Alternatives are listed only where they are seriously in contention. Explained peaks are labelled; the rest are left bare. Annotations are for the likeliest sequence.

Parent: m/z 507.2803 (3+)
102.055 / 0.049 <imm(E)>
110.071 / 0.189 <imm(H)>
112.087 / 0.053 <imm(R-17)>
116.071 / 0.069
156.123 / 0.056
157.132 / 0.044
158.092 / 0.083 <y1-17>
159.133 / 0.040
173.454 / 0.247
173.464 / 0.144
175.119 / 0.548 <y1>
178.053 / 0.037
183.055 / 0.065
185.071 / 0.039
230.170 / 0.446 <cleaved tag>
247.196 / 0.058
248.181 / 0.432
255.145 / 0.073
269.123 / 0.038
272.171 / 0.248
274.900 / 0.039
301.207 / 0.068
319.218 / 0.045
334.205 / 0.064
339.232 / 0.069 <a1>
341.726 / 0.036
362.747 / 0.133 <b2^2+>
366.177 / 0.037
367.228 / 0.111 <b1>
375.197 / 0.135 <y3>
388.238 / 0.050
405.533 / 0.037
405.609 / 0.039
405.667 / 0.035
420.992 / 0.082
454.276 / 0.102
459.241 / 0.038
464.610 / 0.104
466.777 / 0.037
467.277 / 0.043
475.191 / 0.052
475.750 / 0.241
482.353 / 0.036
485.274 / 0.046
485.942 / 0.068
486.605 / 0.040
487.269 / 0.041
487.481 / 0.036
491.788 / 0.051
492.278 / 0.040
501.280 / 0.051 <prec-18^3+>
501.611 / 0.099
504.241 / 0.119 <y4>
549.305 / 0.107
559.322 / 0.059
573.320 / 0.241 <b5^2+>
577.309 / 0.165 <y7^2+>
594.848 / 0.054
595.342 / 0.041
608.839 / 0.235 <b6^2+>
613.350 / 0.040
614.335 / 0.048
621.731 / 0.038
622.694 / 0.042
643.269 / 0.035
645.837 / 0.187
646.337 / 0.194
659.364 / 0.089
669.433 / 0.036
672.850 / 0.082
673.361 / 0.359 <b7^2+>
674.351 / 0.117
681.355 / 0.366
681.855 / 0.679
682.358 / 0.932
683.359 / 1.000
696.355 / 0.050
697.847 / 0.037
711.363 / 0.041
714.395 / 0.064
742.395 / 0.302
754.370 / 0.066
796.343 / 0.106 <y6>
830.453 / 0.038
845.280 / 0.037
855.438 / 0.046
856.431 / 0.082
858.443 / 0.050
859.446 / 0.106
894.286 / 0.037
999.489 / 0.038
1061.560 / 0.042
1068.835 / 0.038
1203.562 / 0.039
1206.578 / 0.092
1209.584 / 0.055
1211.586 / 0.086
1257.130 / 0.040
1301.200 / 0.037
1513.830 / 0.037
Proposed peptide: [TMT6plex]-HK[TMT6plex]YEEAER, 95%
Mods: a TMT 6/10/11-plex tag on the N-terminus and a TMT 6/10/11-plex tag on K2; Theoretical neutral mass: 1518.8196 Da; Share of listed intensity explained: 26%; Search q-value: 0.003; Protein: Isoform 2 of Elongation factor 1-delta (EEF1D, P29692-2); Residues: 18-25; Species: Homo sapiens; Neutral mass: 1518.819 Da

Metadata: In terms of species, the sample is from Homo sapiens. Conditions of this sample: material: sperm from semen; clinical group: normal. Cleaved with trypsin. Precursors were fragmented using HCD; instrument: Orbitrap Fusion.